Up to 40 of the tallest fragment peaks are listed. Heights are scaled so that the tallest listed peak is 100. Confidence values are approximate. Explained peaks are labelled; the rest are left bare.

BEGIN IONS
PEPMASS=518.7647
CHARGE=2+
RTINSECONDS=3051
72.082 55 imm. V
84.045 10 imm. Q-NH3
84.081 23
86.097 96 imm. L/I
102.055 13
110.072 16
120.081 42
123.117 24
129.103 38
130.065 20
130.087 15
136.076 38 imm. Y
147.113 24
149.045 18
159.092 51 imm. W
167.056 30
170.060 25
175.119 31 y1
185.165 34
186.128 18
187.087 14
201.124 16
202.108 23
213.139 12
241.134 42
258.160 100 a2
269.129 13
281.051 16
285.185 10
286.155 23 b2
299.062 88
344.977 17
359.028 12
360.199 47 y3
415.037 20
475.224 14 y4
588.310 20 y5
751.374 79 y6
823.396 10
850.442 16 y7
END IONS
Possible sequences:
1) WVYLDGQR (secure, 99%)
Calculated monoisotopic mass: 1035.5138 Da
Error: +1.0 ppm
Intensity explained: 48%
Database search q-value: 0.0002
Protein's organism: Ectocarpus siliculosus
Precursor neutral mass: 1035.515 Da
Order taken from the database: G6-Q7

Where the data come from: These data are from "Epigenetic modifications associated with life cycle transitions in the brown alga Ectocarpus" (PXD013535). Organism(s): Ectocarpus siliculosus. The sample: strain: Ec32; material: histones from isolated nuclei; extract: acid-extracted histones, SDS-PAGE gel band, protease digest. The protease used was trypsin. Spectra from Q Exactive HF-X, fragmentation method HCD.